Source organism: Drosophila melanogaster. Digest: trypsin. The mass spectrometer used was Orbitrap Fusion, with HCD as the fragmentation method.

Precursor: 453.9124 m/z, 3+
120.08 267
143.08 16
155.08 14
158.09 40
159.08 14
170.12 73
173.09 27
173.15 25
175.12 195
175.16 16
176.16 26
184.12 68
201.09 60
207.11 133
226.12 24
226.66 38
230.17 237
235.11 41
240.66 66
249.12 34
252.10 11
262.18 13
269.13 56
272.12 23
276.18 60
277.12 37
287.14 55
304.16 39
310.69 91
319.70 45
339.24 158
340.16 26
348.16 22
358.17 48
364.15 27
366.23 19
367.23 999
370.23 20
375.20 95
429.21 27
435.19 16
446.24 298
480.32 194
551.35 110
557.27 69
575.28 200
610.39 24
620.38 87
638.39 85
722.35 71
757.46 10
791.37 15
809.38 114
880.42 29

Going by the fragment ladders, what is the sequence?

The precursor ion at m/z 453.9124 carries charge 3+, so its neutral mass is 1358.715 Da.

Take water plus a proton (19.018) as the start and read the y series from the C-terminus:
y1 175.12: +156.10 = R
y2 304.16: +129.04 = E
y3 375.20: +71.04 = A
y4 446.24: +71.04 = A
y5 575.28: +129.04 = E
y6 722.35: +147.07 = F
y7 809.38: +87.03 = S
y8 880.42: +71.04 = A
What is left from the last y ion to MH+: 479.30 = maybe H + L/I, after taking off the terminal +229.16; order not shown

b ladder from the N-terminus, baseline proton = 1.007:
b1 367.23: +366.22 = H with the terminal +229.16
b2 480.32: +113.09 = L/I
b3 551.35: +71.03 = A
b4 638.39: +87.04 = S

The matched sequence, (+229.16)-HIASFEAAER, has a theoretical mass of 1358.715 Da. Caveat: nothing in these steps tells L from I.

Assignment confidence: 0.99
Ions assigned: 120.08 (immonium F) | 143.08 (internal-AA) | 158.09 (y1-NH3) | 159.08 (internal-AS) | 173.09 (internal-EA-CO) | 175.12 (y1) | 184.12 (b1^2+) | 201.09 (internal-EA) | 207.11 (internal-SF-CO) | 230.17 (tag ion) | 235.11 (internal-SF) | 240.66 (b2^2+) | 249.12 (internal-FE-CO) | 272.12 (internal-EAA) | 276.18 (b3^2+) | 277.12 (internal-FE) | 287.14 (y2-NH3) | 304.16 (y2) | 310.69 (b4-H2O^2+) | 319.70 (b4^2+) | 339.24 (a1) | 348.16 (internal-FEA) | 358.17 (y3-NH3) | 364.15 (internal-SFE) | 367.23 (b1) | 375.20 (y3) | 429.21 (y4-NH3) | 435.19 (internal-ASFE) | 446.24 (y4) | 480.32 (b2) | 551.35 (b3) | 557.27 (y5-H2O) | 575.28 (y5) | 610.39 (a4) | 620.38 (b4-H2O) | 638.39 (b4) | 722.35 (y6) | 791.37 (y7-H2O) | 809.38 (y7) | 880.42 (y8)